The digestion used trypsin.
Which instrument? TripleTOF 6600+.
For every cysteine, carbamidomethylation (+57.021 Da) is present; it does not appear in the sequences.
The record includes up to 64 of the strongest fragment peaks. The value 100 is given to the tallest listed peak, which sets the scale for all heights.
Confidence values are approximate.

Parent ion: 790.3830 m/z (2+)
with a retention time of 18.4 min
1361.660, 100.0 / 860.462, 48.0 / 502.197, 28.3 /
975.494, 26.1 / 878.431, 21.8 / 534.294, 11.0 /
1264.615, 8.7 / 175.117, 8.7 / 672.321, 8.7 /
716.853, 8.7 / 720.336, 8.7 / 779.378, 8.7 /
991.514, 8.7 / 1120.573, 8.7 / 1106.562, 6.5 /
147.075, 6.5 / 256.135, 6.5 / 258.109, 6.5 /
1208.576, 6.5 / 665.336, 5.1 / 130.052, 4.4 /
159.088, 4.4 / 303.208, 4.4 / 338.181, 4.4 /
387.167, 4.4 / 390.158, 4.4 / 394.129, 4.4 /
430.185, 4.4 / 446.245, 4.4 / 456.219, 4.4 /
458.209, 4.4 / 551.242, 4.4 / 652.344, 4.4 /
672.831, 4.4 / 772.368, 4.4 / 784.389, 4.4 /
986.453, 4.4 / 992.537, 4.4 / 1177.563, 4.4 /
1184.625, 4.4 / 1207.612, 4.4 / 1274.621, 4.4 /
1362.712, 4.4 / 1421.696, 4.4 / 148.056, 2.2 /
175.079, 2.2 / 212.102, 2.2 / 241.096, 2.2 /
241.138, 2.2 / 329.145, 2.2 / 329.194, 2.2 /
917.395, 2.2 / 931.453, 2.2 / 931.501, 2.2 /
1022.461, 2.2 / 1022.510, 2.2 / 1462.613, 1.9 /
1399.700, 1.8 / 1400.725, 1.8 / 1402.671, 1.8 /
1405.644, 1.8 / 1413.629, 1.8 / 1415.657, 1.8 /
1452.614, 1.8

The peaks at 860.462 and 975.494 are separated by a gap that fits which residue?
Subtraction gives 115.032, which matches the residue mass of aspartate (D) (115.027).

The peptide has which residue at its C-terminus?
Arginine (R).

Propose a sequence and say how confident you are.
1. FAPGTMDPTQPVYR (confident, 99%)

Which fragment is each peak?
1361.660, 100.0 y12+ / 860.462, 48.0 y7+ / 502.197, 28.3 PGTMD internal /
975.494, 26.1 y8+ / 878.431, 21.8 ? / 534.294, 11.0 y4+ /
1264.615, 8.7 y11+ / 175.117, 8.7 y1+ / 672.321, 8.7 y12-H2O++ /
716.853, 8.7 y13++ / 720.336, 8.7 ? / 779.378, 8.7 ? /
991.514, 8.7 ? / 1120.573, 8.7 ? / 1106.562, 6.5 ? /
147.075, 6.5 ? / 256.135, 6.5 ? / 258.109, 6.5 ? /
1208.576, 6.5 ? / 665.336, 5.1 ? / 130.052, 4.4 ? /
159.088, 4.4 ? / 303.208, 4.4 ? / 338.181, 4.4 y2+ /
387.167, 4.4 PGTM internal / 390.158, 4.4 ? / 394.129, 4.4 ? /
430.185, 4.4 ? / 446.245, 4.4 ? / 456.219, 4.4 b5-H2O+ /
458.209, 4.4 ? / 551.242, 4.4 ? / 652.344, 4.4 ? /
672.831, 4.4 ? / 772.368, 4.4 ? / 784.389, 4.4 ? /
986.453, 4.4 ? / 992.537, 4.4 ? / 1177.563, 4.4 ? /
1184.625, 4.4 ? / 1207.612, 4.4 ? / 1274.621, 4.4 ? /
1362.712, 4.4 ? / 1421.696, 4.4 ? / 148.056, 2.2 ? /
175.079, 2.2 ? / 212.102, 2.2 ? / 241.096, 2.2 ? /
241.138, 2.2 ? / 329.145, 2.2 ? / 329.194, 2.2 ? /
917.395, 2.2 ? / 931.453, 2.2 ? / 931.501, 2.2 ? /
1022.461, 2.2 ? / 1022.510, 2.2 ? / 1462.613, 1.9 ? /
1399.700, 1.8 ? / 1400.725, 1.8 ? / 1402.671, 1.8 ? /
1405.644, 1.8 b13+ / 1413.629, 1.8 ? / 1415.657, 1.8 y13-NH3+ /
1452.614, 1.8 ?